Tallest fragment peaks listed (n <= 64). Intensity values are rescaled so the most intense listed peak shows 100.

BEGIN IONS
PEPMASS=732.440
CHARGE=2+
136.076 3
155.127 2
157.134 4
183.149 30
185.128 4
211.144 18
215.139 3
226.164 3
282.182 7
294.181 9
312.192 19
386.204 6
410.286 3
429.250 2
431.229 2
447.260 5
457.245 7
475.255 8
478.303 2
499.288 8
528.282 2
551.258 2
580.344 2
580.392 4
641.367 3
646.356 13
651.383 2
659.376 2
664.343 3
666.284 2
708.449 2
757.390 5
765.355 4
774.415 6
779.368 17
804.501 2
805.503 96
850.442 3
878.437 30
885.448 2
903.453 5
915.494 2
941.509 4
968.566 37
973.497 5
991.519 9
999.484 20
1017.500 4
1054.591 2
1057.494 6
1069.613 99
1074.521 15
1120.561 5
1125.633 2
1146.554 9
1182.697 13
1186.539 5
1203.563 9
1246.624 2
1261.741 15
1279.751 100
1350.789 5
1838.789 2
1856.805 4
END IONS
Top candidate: LAPITYPQGLALAK[Label:13C(6)15N(2)] - confident, 99%
Modifications: a heavy SILAC label on K14
Formula: C63[13C]6H114N14[15N]2O18
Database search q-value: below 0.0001
Source protein: Ras-related C3 botulinum toxin substrate 2 (RAC2, P15153)
Observed mass: 1462.865 Da
Residues whose order the peaks leave open: none
Ions assigned:
136.076 → imm Y
155.127 → y1+
157.134 → a2+
183.149 → int(PI-CO)
185.128 → b2+
211.144 → int(PI)
215.139 → int(IT)
226.164 → y2+
282.182 → b3+
294.181 → int(PIT-H2O)
312.192 → int(PIT)
410.286 → y4+
475.255 → int(PITY)
478.303 → b5-H2O+
580.344 → int(PQGLAL)
580.392 → y6+
641.367 → b6-H2O+
659.376 → b6+
708.449 → y7+
805.503 → y8+
941.509 → b9+
968.566 → y9+
1054.591 → b10+
1069.613 → y10+
1125.633 → b11+
1182.697 → y11+
1261.741 → y12-H2O+
1279.751 → y12+
1350.789 → y13+

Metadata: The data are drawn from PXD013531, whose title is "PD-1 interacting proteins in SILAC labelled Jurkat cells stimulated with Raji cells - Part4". In terms of species, the sample is from Homo sapiens. Experimental condition: strain: Jurkat T cells with heavy-labelled Raji B cells; material: PD-1-OST affinity-purified complexes from cell lysate; extract: Strep-Tactin affinity purification. Proteins were digested with trypsin. Instrument for these spectra: Orbitrap Fusion Lumos. Peaks come from MaxQuant's processed lists, in which most multiply charged fragments are given as 1+.